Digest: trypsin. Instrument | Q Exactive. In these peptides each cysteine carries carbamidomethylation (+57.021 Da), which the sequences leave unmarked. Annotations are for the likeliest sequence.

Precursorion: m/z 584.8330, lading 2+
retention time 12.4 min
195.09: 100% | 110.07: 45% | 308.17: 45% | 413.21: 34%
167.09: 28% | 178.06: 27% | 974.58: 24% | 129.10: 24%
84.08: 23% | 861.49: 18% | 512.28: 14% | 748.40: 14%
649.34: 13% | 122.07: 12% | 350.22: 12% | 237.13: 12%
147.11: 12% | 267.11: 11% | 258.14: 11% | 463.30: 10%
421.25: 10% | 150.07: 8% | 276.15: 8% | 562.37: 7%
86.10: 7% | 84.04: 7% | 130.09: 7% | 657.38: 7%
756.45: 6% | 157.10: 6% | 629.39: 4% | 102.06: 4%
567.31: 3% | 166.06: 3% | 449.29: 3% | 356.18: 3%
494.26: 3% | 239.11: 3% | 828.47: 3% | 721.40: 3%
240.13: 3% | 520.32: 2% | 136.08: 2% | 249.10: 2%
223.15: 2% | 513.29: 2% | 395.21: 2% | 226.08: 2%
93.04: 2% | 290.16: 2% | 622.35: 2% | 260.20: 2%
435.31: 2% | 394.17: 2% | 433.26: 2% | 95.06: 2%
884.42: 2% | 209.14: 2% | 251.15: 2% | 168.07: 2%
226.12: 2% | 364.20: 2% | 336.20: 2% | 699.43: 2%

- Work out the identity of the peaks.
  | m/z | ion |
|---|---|
| 147.11 | y1 |
| 276.15 | y2 |
| 413.21 | y3 |
| 512.28 | y4 |
| 649.34 | y5 |
| 748.40 | y6 |
| 861.49 | y7 |
| 974.58 | y8 |
| 195.09 | b2 |
| 308.17 | b3 |
| 421.25 | b4 |
| 520.32 | b5 |
| 657.38 | b6 |
| 756.45 | b7 |
| 129.10 | y1-H2O |
| 130.09 | y1-NH3 |
| 258.14 | y2-H2O |
| 395.21 | y3-H2O |
| 290.16 | b3-H2O |
| 167.09 | a2 |
| 209.14 | internal VH-CO |
| 223.15 | internal HL-CO |
| 237.13 | internal VH |
| 239.11 | internal HE-CO |
| 249.10 | internal HE-H2O |
| 251.15 | internal HL |
| 267.11 | internal HE |
| 336.20 | internal VHV |
| 350.22 | internal LVH |
| 449.29 | internal LVHV |
| 463.30 | internal HLLV |
| 84.04 | imm(E-H2O) |
| 84.08 | imm(K-NH3) |
| 86.10 | imm(L/I) |
| 102.06 | imm(E) |
| 110.07 | imm(H) |

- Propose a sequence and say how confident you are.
  GHLLVHVHEK
Est. probability: 99%

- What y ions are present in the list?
  y1, y2, y3, y4, y5, y6, y7 and y8.